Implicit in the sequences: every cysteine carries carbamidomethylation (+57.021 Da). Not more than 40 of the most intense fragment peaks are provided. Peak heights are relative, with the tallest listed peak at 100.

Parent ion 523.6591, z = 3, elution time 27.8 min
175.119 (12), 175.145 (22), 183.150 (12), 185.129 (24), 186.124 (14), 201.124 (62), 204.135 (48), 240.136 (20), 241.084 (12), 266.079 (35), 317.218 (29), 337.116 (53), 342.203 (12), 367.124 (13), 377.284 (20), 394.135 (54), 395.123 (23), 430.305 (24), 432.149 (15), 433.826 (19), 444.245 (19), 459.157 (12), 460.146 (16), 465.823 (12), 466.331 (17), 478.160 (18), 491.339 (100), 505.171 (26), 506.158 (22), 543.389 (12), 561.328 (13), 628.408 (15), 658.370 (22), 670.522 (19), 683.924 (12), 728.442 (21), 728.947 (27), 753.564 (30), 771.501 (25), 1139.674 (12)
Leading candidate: LAEKEKVDLLLLGK (99%)
PTMs: none
Calculated mass: 1567.9549 Da
Error: +0.4 ppm
Bonds covered: 8 of 13
Marked peaks: 185.13 b2, 186.12 y2-H2O, 204.14 y2, 317.22 y3, 342.20 internal-DLL, 430.31 y4, 543.39 y5, 561.33 b10-H2O 2+, 628.41 y11 2+, 683.92 y12-H2O 2+, 728.44 y13 2+, 728.95 y13 2+ 13C, 771.50 y7, 1139.67 b10

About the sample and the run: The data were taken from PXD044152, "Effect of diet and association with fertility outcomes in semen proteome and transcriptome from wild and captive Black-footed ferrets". The sample analysed here came from Mustela nigripes. Semen from wild and captive black-footed ferrets kept on different diets (wild prairie dog diet, control horsemeat diet, vitamin E supplemented diet, carcass diet) was profiled by proteomics and transcriptomics to explore links between diet, captivity and fertility. For proteomics, semen from animals of the same diet group was pooled because protein amounts were small. Sample conditions: material: semen (pooled by diet group); method: C18 nanoLC 60 min, Orbitrap Exploris 480, data-dependent acquisition. The digesting enzyme was trypsin.